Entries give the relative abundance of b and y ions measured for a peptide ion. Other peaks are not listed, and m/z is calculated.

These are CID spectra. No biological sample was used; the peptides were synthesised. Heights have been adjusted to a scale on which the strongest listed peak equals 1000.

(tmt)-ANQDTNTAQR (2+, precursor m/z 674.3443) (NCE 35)
picco 1173.5697 int. 150 [b9]
picco 1047.4813 int. 200 [y9]
picco 1045.5111 int. 160 [b8]
picco 974.4741 int. 90 [b7]
picco 933.4385 int. 70 [y8]
picco 873.4264 int. 120 [b6]
picco 805.3799 int. 50 [y7]
picco 759.3834 int. 120 [b5]
picco 690.3529 int. 800 [y6]
picco 658.3358 int. 1000 [b4]
picco 589.3052 int. 30 [y5]
picco 543.3088 int. 90 [b3]
picco 475.2623 int. 20 [y4]
picco 415.2502 int. 90 [b2]
picco 374.2146 int. 60 [y3]
picco 303.1775 int. 20 [y2]
picco 301.2073 int. 70 [b1]

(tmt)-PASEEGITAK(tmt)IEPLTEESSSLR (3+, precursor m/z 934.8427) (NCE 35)
picco 1890.0381 int. 20 [y15]
picco 1717.9534 int. 30 [y13]
picco 1684.9521 int. 20 [b12]
picco 1555.9095 int. 20 [b11]
picco 1360.6954 int. 130 [y12]
picco 1314.7046 int. 200 [b21^2]
picco 1258.1626 int. 40 [b20^2]
picco 1247.6113 int. 180 [y11]
picco 1238.6526 int. 60 [y21^2]
picco 1214.6466 int. 50 [b19^2]
picco 1203.1340 int. 150 [y20^2]
picco 1171.1306 int. 50 [b18^2]
picco 1159.6180 int. 70 [y19^2]
picco 1127.6146 int. 110 [b17^2]
picco 1118.5688 int. 470 [y10]
picco 1095.0968 int. 70 [y18^2]
picco 1085.5676 int. 90 [b9]
picco 1063.0933 int. 90 [b16^2]
picco 1030.5754 int. 180 [y17^2]
picco 1021.5161 int. 70 [y9]
picco 1014.5305 int. 70 [b8]
picco 1002.0648 int. 50 [y16^2]
picco 998.5720 int. 40 [b15^2]
picco 948.0482 int. 60 [b14^2]
picco 945.5227 int. 90 [y15^2]
picco 913.4828 int. 1000 [b7]
picco 908.4319 int. 280 [y8]
picco 894.9988 int. 150 [y14^2]
picco 891.5061 int. 200 [b13^2]
picco 859.4803 int. 120 [y13^2]
picco 842.9797 int. 930 [b12^2]
picco 807.3843 int. 40 [y7]
picco 800.3987 int. 80 [b6]
picco 778.4584 int. 320 [b11^2]
picco 743.3773 int. 110 [b5]
picco 721.9164 int. 390 [b10^2]
picco 678.3417 int. 120 [y6]
picco 614.3347 int. 70 [b4]
picco 549.2991 int. 130 [y5]
picco 485.2921 int. 30 [b3]
picco 462.2671 int. 20 [y4]
picco 398.2601 int. 40 [b2]
picco 375.2350 int. 10 [y3]

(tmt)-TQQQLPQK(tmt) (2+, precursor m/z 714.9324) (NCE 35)
picco 1098.6469 int. 50 [y7]
picco 1053.5890 int. 110 [b7]
picco 970.5883 int. 70 [y6]
picco 925.5305 int. 10 [b6]
picco 842.5297 int. 80 [y5]
picco 828.4777 int. 590 [b5]
picco 601.3871 int. 1000 [y3]
picco 587.3350 int. 180 [b3]
picco 549.8271 int. 40 [y7^2]
picco 504.3343 int. 80 [y2]
picco 485.7978 int. 30 [y6^2]
picco 459.2765 int. 70 [b2]
picco 421.7685 int. 20 [y5^2]
picco 376.2757 int. 350 [y1]
picco 331.2179 int. 50 [b1]

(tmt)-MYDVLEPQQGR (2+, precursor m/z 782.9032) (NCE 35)
picco 1390.6874 int. 30 [b10]
picco 1333.6660 int. 20 [b9]
picco 1205.6074 int. 160 [b8]
picco 1204.5957 int. 190 [y10]
picco 1077.5488 int. 20 [b7]
picco 1041.5323 int. 150 [y9]
picco 980.4960 int. 870 [b6]
picco 926.5054 int. 770 [y8]
picco 851.4534 int. 220 [b5]
picco 827.4370 int. 180 [y7]
picco 738.3694 int. 260 [b4]
picco 714.3529 int. 150 [y6]
picco 639.3010 int. 1000 [b3]
picco 585.3104 int. 990 [y5]
picco 524.2740 int. 90 [b2]
picco 488.2576 int. 20 [y4]
picco 361.2107 int. 180 [b1]
picco 360.1990 int. 20 [y3]
picco 232.1404 int. 10 [y2]

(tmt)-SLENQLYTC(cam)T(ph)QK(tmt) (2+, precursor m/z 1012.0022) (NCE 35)
picco 1706.8022 int. 40 [y11]
picco 1647.7288 int. 50 [b11]
picco 1593.7181 int. 30 [y10]
picco 1519.6702 int. 10 [b10]
picco 1464.6755 int. 160 [y9]
picco 1338.6561 int. 120 [b9]
picco 1222.5741 int. 120 [y7]
picco 1178.6255 int. 260 [b8]
picco 1109.4900 int. 300 [y6]
picco 1077.5778 int. 570 [b7]
picco 946.4266 int. 390 [y5]
picco 914.5145 int. 1000 [b6]
picco 853.9047 int. 50 [y11^2]
picco 845.3790 int. 80 [y4]
picco 801.4304 int. 360 [b5]
picco 797.3627 int. 20 [y10^2]
picco 732.8414 int. 20 [y9^2]
picco 685.3483 int. 40 [y3]
picco 675.8199 int. 30 [y8^2]
picco 673.3718 int. 180 [b4]
picco 559.3289 int. 300 [b3]
picco 555.2487 int. 10 [y6^2]
picco 504.3343 int. 670 [y2]
picco 430.2863 int. 70 [b2]
picco 376.2757 int. 260 [y1]
picco 317.2022 int. 70 [b1]

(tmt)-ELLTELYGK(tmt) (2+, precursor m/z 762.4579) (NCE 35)
picco 1165.7030 int. 410 [y8]
picco 1148.6400 int. 110 [b8]
picco 1091.6187 int. 460 [b7]
picco 1052.6189 int. 530 [y7]
picco 939.5349 int. 1000 [y6]
picco 928.5552 int. 690 [b6]
picco 838.4872 int. 400 [y5]
picco 815.4712 int. 870 [b5]
picco 709.4446 int. 800 [y4]
picco 686.4286 int. 330 [b4]
picco 596.3605 int. 830 [y3]
picco 585.3809 int. 820 [b3]
picco 472.2969 int. 640 [b2]
picco 433.2972 int. 700 [y2]
picco 376.2757 int. 180 [y1]
picco 359.2128 int. 530 [b1]

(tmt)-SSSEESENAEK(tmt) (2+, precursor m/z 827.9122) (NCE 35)
picco 1338.6222 int. 300 [y10]
picco 1279.5487 int. 510 [b10]
picco 1251.5902 int. 320 [y9]
picco 1164.5582 int. 120 [y8]
picco 1150.5061 int. 310 [b9]
picco 1079.4690 int. 310 [b8]
picco 1035.5156 int. 450 [y7]
picco 965.4261 int. 460 [b7]
picco 906.4730 int. 800 [y6]
picco 836.3835 int. 170 [b6]
picco 749.3515 int. 1000 [b5]
picco 690.3984 int. 650 [y4]
picco 626.2988 int. 20 [y9^2]
picco 620.3089 int. 490 [b4]
picco 576.3555 int. 340 [y3]
picco 505.3183 int. 320 [y2]
picco 491.2663 int. 80 [b3]
picco 453.7401 int. 10 [y6^2]
picco 404.2343 int. 100 [b2]
picco 376.2757 int. 580 [y1]
picco 317.2022 int. 120 [b1]

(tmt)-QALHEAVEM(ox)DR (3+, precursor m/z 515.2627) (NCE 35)
picco 865.3720 int. 342 [y7]
picco 736.3294 int. 579 [y6]
picco 685.3346 int. 316 [b10^2]
picco 679.4089 int. 132 [b4]
picco 665.2923 int. 368 [y5]
picco 627.8211 int. 53 [b9^2]
picco 566.2239 int. 342 [y4]
picco 554.3034 int. 184 [b8^2]
picco 542.3500 int. 763 [b3]
picco 501.7191 int. 368 [y8^2]
picco 489.7821 int. 316 [b7^2]
picco 440.2479 int. 816 [b6^2]
picco 437.1813 int. 105 [y3]
picco 429.2659 int. 184 [b2]
picco 404.7294 int. 1000 [b5^2]
picco 358.2288 int. 26 [b1]
picco 340.2081 int. 974 [b4^2]
picco 333.1498 int. 26 [y5^2]
picco 290.1459 int. 26 [y2]
picco 175.1190 int. 79 [y1]

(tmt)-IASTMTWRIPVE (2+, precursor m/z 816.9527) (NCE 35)
picco 1290.6511 int. 600 [y11]
picco 1289.7238 int. 127 [b9]
picco 1219.6140 int. 273 [y10]
picco 1176.6396 int. 91 [b8]
picco 1132.5819 int. 127 [y9]
picco 1031.5343 int. 164 [y8]
picco 1020.5386 int. 55 [b7]
picco 900.4938 int. 146 [y7]
picco 834.4592 int. 218 [b6]
picco 799.4461 int. 218 [y6]
picco 743.4261 int. 673 [b11^2]
picco 733.4116 int. 182 [b5]
picco 693.8919 int. 236 [b10^2]
picco 645.8292 int. 345 [y11^2]
picco 613.3668 int. 91 [y5]
picco 602.3711 int. 109 [b4]
picco 588.8235 int. 1000 [b8^2]
picco 566.7946 int. 36 [y9^2]
picco 501.3234 int. 109 [b3]
picco 457.2657 int. 55 [y4]
picco 414.2914 int. 164 [b2]
picco 344.1816 int. 109 [y3]
picco 343.2543 int. 200 [b1]

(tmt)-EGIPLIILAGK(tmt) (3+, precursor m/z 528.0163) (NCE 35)
picco 965.6233 int. 27 [b7]
picco 852.5392 int. 67 [b6]
picco 739.4551 int. 13 [b5]
picco 617.4184 int. 53 [y4]
picco 504.3343 int. 320 [y3]
picco 433.2972 int. 1000 [y2]
picco 376.2757 int. 133 [y1]
picco 365.7549 int. 27 [y5^2]
picco 309.2128 int. 27 [y4^2]

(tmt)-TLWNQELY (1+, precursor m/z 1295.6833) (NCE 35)
picco 1114.6094 int. 1000 [b7]
picco 1001.5254 int. 890 [b6]
picco 872.4828 int. 240 [b5]
picco 744.4242 int. 150 [b4]
picco 630.3813 int. 120 [b3]
picco 444.3019 int. 70 [b2]

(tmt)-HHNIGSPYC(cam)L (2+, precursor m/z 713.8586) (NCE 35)
picco 1135.5846 int. 170 [b8]
picco 1060.4880 int. 70 [y9]
picco 972.5213 int. 10 [b7]
picco 923.4291 int. 90 [y8]
picco 875.4685 int. 650 [b6]
picco 809.3862 int. 90 [y7]
picco 788.4365 int. 180 [b5]
picco 731.4150 int. 380 [b4]
picco 696.3021 int. 730 [y6]
picco 648.3113 int. 1000 [b9^2]
picco 639.2807 int. 380 [y5]
picco 618.3309 int. 280 [b3]
picco 568.2960 int. 370 [b8^2]
picco 552.2487 int. 740 [y4]
picco 530.7477 int. 20 [y9^2]
picco 504.2880 int. 150 [b2]
picco 486.7643 int. 40 [b7^2]
picco 455.1959 int. 50 [y3]
picco 438.2379 int. 70 [b6^2]
picco 367.2291 int. 110 [b1]
picco 292.1326 int. 180 [y2]

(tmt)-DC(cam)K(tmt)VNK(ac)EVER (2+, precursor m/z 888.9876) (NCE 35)
picco 1602.8562 int. 90 [b9]
picco 1473.8136 int. 20 [b8]
picco 1432.7780 int. 50 [y9]
picco 1374.7451 int. 60 [b7]
picco 1272.7473 int. 10 [y8]
picco 1245.7025 int. 20 [b6]
picco 1075.5970 int. 40 [b5]
picco 961.5541 int. 40 [b4]
picco 915.4894 int. 40 [y7]
picco 862.4857 int. 60 [b3]
picco 816.4210 int. 70 [y6]
picco 801.9317 int. 200 [b9^2]
picco 737.4104 int. 120 [b8^2]
picco 716.8926 int. 1000 [y9^2]
picco 702.3781 int. 50 [y5]
picco 687.8762 int. 150 [b7^2]
picco 636.8773 int. 20 [y8^2]
picco 623.3549 int. 50 [b6^2]
picco 538.3022 int. 20 [b5^2]
picco 532.2725 int. 20 [y4]
picco 505.2278 int. 30 [b2]
picco 403.2299 int. 40 [y3]
picco 345.1971 int. 40 [b1]